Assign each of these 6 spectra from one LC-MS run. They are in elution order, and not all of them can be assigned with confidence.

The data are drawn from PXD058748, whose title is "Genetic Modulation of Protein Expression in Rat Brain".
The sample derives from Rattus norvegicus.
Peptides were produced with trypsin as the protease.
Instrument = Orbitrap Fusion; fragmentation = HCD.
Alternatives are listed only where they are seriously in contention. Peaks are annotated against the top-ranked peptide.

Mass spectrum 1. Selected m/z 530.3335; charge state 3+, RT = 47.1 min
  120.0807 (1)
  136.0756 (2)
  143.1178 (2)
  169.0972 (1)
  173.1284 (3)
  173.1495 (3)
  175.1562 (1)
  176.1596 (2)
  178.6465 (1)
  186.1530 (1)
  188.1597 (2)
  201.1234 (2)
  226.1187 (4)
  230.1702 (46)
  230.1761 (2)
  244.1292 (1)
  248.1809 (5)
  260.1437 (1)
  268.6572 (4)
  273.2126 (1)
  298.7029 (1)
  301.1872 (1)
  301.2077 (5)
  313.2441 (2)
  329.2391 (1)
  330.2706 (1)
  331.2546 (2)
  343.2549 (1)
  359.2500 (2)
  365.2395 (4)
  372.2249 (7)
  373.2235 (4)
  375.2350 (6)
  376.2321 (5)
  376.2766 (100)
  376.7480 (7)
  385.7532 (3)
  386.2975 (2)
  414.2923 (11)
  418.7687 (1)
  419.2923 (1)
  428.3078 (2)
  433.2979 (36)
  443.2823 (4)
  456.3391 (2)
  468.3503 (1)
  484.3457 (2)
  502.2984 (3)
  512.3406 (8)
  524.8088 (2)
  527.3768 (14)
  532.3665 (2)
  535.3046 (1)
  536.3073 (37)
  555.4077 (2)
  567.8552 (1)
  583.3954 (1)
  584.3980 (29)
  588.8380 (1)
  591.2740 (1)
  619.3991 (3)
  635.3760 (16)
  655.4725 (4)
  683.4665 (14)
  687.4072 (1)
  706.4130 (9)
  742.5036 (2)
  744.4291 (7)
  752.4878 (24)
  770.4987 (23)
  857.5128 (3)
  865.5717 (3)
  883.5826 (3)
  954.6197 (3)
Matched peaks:
* 376.2766 = y(1) +K[TMT6plex]
* 433.2979 = y(2) +G
* 532.3665 = y(3) +V
* 619.3991 = y(4) +S
* 329.2391 = b(1) +[TMT6plex]-V
* 428.3078 = b(2) +V
* 527.3768 = b(3) +V
* 687.4072 = b(4) +C[Carbamidomethyl]
* 744.4291 = b(5) +G
* 857.5128 = b(6) +L
* 359.2500 = y(1)-NH3
* 443.2823 = y(7)-NH3^2
* 226.1187 = int. SVG-H2O
* 244.1292 = int. SVG
* 230.1702 = tag ion
Top hit: [TMT6plex]-VVVC[Carbamidomethyl]GLLSVGK[TMT6plex]
Estimated confidence: 0.99
Not ruled out: none
Precursor error: -0.1 ppm | Bond coverage: 10 of 10

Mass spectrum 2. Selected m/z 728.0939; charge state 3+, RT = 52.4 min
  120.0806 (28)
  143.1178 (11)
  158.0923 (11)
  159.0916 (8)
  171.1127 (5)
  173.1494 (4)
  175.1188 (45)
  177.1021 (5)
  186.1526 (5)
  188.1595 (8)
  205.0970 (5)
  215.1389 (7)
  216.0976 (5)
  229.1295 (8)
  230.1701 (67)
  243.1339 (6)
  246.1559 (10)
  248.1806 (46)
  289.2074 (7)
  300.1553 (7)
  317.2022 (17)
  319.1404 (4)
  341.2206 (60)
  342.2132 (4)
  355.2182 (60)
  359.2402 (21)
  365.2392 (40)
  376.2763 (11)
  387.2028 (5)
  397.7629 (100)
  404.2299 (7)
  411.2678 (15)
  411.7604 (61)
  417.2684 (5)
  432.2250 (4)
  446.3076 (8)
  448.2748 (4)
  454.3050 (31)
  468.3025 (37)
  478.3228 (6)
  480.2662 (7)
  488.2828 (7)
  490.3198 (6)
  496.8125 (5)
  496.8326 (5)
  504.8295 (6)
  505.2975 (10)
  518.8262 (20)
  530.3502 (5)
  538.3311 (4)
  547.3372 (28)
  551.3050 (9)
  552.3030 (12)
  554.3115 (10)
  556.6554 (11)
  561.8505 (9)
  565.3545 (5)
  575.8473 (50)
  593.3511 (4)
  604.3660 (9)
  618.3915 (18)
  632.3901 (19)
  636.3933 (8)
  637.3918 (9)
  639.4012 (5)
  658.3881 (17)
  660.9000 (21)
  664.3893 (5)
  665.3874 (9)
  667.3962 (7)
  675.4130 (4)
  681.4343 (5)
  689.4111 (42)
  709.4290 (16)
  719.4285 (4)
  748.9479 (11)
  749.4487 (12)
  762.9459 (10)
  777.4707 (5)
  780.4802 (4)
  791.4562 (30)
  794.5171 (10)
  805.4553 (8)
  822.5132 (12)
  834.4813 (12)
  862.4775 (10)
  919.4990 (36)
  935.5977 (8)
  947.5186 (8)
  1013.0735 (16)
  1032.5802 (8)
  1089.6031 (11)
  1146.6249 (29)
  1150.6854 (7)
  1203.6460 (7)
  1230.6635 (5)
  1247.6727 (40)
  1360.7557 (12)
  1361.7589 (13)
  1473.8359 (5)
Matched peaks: no ion series assigned
Top hit: no confident match

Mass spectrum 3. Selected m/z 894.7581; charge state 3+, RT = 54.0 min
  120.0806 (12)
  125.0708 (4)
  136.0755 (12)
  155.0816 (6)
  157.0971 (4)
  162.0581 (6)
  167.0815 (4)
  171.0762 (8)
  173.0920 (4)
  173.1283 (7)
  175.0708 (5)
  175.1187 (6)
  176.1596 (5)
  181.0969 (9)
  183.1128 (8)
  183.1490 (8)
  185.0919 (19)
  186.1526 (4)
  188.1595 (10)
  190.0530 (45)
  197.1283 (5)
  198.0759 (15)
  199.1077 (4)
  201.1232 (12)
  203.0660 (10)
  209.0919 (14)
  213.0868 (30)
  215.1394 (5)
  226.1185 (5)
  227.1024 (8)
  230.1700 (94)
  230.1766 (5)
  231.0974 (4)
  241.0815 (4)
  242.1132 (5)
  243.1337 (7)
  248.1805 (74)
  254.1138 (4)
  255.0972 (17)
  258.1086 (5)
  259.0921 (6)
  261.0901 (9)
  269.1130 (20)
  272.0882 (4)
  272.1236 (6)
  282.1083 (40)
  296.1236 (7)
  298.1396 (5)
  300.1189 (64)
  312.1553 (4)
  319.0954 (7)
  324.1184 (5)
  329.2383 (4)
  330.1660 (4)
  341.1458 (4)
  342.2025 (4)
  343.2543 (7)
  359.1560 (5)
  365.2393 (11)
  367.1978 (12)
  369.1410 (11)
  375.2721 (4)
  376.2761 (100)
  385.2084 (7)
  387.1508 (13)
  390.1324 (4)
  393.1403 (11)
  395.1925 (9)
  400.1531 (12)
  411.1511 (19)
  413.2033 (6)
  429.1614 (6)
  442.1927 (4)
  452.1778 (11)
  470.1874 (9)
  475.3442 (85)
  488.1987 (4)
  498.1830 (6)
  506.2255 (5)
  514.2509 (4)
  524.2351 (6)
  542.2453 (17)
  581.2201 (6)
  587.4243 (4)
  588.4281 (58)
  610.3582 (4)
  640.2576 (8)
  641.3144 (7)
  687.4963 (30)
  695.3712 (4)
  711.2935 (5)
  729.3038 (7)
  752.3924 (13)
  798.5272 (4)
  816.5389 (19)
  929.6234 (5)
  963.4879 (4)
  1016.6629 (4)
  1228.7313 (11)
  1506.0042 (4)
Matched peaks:
* 376.2761 = y(1) +K[TMT6plex]
* 475.3442 = y(2) +V
* 588.4281 = y(3) +L
* 687.4963 = y(4) +V
* 816.5389 = y(5) +E
* 929.6234 = y(6) +L
* 1016.6629 = y(7) +S
* 1228.7313 = y(9) +PD
* 190.0530 = b(1) +[Acetyl]-M[Oxidation]
* 319.0954 = b(2) +E
* 798.5272 = y(5)-H2O
* 255.0972 = b(2)-CH4SO
* 162.0581 = a(1)
* 282.1083 = int. PSD-H2O
* 300.1189 = int. PSD
* 312.1553 = int. SLE-H2O
* 330.1660 = int. SLE
* 342.2025 = int. LEV
* 387.1508 = int. PSDS
* 390.1324 = int. MEE
* 413.2033 = int. PDSL
* 429.1614 = int. EPSD
* 488.1987 = int. PSDST
* 542.2453 = int. PDSLE
* 641.3144 = int. PDSLEV
* 230.1700 = tag ion
Top hit: [Acetyl]-M[Oxidation]EPSDSTSTAMEEPDSLEVLVK[TMT6plex]
Estimated confidence: 0.85
Not ruled out: none
Precursor error: +0.8 ppm | Bond coverage: 10 of 21

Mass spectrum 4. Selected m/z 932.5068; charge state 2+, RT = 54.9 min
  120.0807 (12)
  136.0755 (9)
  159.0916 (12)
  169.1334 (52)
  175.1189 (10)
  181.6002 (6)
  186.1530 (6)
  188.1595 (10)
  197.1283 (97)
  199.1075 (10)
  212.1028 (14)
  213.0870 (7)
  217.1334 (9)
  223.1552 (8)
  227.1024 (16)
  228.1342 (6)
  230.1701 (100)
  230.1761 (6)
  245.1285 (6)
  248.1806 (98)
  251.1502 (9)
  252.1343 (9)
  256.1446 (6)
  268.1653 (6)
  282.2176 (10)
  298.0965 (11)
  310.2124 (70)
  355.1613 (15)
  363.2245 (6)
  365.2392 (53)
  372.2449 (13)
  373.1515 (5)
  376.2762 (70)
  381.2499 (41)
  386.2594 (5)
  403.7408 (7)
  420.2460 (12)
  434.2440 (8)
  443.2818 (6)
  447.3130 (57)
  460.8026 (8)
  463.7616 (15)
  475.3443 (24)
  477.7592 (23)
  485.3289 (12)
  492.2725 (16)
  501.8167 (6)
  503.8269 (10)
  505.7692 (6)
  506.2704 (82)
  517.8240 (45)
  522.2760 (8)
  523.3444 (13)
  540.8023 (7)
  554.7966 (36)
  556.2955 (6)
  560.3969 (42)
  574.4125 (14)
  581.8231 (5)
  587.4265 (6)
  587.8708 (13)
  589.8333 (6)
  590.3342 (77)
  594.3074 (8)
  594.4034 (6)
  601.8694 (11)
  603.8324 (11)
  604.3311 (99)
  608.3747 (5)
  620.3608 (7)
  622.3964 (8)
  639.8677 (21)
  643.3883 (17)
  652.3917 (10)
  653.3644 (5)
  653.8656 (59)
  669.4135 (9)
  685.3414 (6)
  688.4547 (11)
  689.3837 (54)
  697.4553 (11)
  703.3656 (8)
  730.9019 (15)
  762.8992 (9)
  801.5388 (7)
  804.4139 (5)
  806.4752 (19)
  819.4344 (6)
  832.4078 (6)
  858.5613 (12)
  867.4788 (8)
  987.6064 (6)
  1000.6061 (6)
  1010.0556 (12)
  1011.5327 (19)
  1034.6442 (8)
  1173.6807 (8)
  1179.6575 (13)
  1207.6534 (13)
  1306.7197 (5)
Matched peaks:
* 376.2762 = y(1) +K[TMT6plex]
* 447.3130 = y(2) +A
* 560.3969 = y(3) +L
* 697.4553 = y(4) +H
* 1207.6534 = y(8)
* 604.3311 = y(8)^2
* 1306.7197 = y(9) +V
* 653.8656 = y(9)^2
* 689.3837 = y(10)^2 +A
* 268.1653 = int. PAV
* 120.0807 = imm F
* 230.1701 = tag ion
Top hit: [TMT6plex]-C[Carbamidomethyl]PAVMTFMHLAK[TMT6plex]
Estimated confidence: 0.45
Not ruled out: none

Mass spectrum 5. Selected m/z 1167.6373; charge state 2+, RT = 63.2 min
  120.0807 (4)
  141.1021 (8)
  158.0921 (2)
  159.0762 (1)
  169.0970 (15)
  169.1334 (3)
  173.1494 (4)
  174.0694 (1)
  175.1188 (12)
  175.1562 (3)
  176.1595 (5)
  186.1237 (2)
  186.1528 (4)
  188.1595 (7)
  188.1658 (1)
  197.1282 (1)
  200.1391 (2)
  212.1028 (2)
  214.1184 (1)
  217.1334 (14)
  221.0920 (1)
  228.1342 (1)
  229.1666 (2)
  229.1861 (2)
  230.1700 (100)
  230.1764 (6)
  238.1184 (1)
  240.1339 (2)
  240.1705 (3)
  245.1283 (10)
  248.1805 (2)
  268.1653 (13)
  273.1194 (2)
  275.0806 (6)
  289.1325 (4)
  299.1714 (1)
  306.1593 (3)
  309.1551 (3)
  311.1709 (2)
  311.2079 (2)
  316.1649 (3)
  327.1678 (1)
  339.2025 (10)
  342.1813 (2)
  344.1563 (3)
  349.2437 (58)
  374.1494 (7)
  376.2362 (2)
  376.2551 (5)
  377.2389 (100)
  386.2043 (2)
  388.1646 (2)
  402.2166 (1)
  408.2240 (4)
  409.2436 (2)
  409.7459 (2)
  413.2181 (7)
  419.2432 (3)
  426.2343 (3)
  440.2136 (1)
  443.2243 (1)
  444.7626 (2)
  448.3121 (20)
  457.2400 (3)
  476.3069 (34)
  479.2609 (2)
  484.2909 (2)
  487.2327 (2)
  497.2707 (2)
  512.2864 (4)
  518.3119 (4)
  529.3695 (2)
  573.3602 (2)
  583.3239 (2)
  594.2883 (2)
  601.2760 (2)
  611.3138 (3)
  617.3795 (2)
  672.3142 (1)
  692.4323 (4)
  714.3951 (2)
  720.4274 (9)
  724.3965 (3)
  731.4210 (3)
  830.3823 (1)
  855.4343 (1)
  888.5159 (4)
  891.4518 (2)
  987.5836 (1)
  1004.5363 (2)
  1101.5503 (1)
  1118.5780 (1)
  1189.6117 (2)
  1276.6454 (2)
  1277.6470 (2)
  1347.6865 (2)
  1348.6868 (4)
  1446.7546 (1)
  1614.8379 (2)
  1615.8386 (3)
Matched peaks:
* 175.1188 = y(1) +R
* 306.1593 = y(2) +M
* 419.2432 = y(3) +L
* 518.3119 = y(4) +V
* 617.3795 = y(5) +V
* 731.4210 = y(6) +N
* 891.4518 = y(7) +C[Carbamidomethyl]
* 1004.5363 = y(8) +I
* 1118.5780 = y(9) +N
* 1189.6117 = y(10) +A
* 1276.6454 = y(11) +S
* 1347.6865 = y(12) +A
* 1446.7546 = y(13) +V
* 1614.8379 = y(15) +PA
* 377.2389 = b(1) +[TMT6plex]-F
* 476.3069 = b(2) +V
* 573.3602 = b(3) +P
* 720.4274 = b(4) +F
* 888.5159 = b(6) +PA
* 987.5836 = b(7) +V
* 158.0921 = y(1)-NH3
* 289.1325 = y(2)-NH3
* 402.2166 = y(3)-NH3
* 714.3951 = y(6)-NH3
* 1101.5503 = y(9)-NH3
* 349.2437 = a(1)
* 448.3121 = a(2)
* 692.4323 = a(4)
* 141.1021 = int. PA-CO
* 159.0762 = int. AS
* 169.0970 = int. PA
* 169.1334 = int. VP-CO
* 186.1237 = int. NV-CO
* 197.1282 = int. VP
* 200.1391 = int. NI-CO
* 214.1184 = int. NV
* 217.1334 = int. PF-CO
* 228.1342 = int. NI
* 245.1283 = int. PF
* 268.1653 = int. PAV
* 273.1194 = int. SAN
* 275.0806 = int. C[Carbamidomethyl]N
* 299.1714 = int. ANI
* 316.1649 = int. FPA
* 339.2025 = int. PAVA
* 342.1813 = int. PFP
* 344.1563 = int. ASAN
* 374.1494 = int. C[Carbamidomethyl]NV
* 386.2043 = int. SANI
* 388.1646 = int. NIC[Carbamidomethyl]
* 413.2181 = int. PFPA
* 426.2343 = int. PAVAS
* 487.2327 = int. IC[Carbamidomethyl]NV
* 497.2707 = int. PAVASA
* 512.2864 = int. PFPAV
* 583.3239 = int. PFPAVA
* 120.0807 = imm F
* 230.1700 = tag ion
* 1277.6470 = y(11) iso1
* 1615.8386 = y(15) iso1
Top hit: [TMT6plex]-FVPFPAVASANIC[Carbamidomethyl]NVVLMR
Estimated confidence: 0.99
Not ruled out: none
Precursor error: +0.4 ppm | Bond coverage: 17 of 18

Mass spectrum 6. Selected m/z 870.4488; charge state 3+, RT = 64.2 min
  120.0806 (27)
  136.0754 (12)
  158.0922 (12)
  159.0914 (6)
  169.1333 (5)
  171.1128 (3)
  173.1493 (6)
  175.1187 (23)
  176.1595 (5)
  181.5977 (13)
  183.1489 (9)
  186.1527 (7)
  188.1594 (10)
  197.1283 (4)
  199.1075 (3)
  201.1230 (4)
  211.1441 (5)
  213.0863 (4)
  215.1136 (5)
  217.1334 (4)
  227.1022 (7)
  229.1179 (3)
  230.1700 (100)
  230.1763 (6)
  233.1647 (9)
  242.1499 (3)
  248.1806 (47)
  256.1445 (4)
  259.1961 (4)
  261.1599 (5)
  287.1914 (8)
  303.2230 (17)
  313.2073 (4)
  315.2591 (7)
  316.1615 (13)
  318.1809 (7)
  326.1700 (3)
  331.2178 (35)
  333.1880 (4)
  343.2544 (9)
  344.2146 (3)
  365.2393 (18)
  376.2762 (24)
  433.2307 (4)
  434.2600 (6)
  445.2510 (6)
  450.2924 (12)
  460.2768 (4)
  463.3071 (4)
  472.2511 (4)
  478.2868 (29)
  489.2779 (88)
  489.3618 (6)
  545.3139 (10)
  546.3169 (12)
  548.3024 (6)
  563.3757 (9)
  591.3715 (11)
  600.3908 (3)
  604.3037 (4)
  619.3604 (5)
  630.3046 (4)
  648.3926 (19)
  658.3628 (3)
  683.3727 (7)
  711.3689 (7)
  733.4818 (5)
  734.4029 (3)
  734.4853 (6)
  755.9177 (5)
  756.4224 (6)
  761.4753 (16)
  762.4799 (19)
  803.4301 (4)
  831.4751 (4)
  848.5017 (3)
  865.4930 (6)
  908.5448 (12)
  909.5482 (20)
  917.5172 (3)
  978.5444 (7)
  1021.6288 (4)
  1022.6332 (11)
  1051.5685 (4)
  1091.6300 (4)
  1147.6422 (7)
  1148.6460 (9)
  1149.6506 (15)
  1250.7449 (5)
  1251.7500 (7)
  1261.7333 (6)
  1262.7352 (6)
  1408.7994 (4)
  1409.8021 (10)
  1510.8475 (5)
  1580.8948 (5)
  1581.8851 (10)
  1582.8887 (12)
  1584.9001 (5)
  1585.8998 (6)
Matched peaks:
* 175.1187 = y(1) +R
* 865.4930 = y(7)
* 1051.5685 = y(8) +W
* 287.1914 = b(1) +[TMT6plex]-G
* 434.2600 = b(2) +F
* 548.3024 = b(3) +N
* 711.3689 = b(4) +Y
* 630.3046 = b(9)^2
* 158.0922 = y(1)-NH3
* 259.1961 = a(1)
* 683.3727 = a(4)
* 120.0806 = imm F
* 136.0754 = imm Y
* 159.0914 = imm W
* 230.1700 = tag ion
Top hit: [TMT6plex]-GFNYHQGPEWLWPIGYFLR
Estimated confidence: 0.55
Not ruled out: none